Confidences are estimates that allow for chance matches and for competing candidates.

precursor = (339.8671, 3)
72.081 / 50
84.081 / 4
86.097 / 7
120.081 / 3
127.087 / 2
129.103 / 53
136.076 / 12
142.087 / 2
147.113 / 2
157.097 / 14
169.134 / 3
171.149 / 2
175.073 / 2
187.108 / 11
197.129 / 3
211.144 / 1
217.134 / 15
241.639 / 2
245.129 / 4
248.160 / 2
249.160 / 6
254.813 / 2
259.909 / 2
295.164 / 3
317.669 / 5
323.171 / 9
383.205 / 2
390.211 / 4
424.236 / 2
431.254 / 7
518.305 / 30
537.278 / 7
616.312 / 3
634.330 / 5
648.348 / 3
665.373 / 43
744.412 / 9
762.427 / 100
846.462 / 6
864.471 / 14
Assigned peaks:
* 147.113 = y1
* 518.305 = y4
* 665.373 = y5
* 762.427 = y6
* 254.813 = y6(3+)
* 431.254 = y7(2+)
* 157.097 = b2
* 648.348 = y5-17
* 744.412 = y6-18
* 129.103 = a2
* 169.134 = internal VP-28
* 197.129 = internal VP
* 217.134 = internal PF-28
* 245.129 = internal PF
* 72.081 = Imm-V
* 84.081 = Imm-K-17
* 120.081 = Imm-F
Proposed peptide: GVVPFSQRK
Est. probability: 99%
Modified residues: none
Formula: C46H76N14O12
Theoretical neutral mass: 1016.5767 Da
Error: +2.7 ppm
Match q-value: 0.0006
Protein: E3 ubiquitin-protein ligase UBR5 (UBR5, O95071)
Order not fixed by the main ion series: G1-V2, S6-R8

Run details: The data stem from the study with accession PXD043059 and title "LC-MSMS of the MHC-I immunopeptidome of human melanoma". Biological source: Homo sapiens. Sample conditions: extract: MHC class I immunoprecipitated peptides. Enzyme: none (no digestion step). The instrument was orbitrap.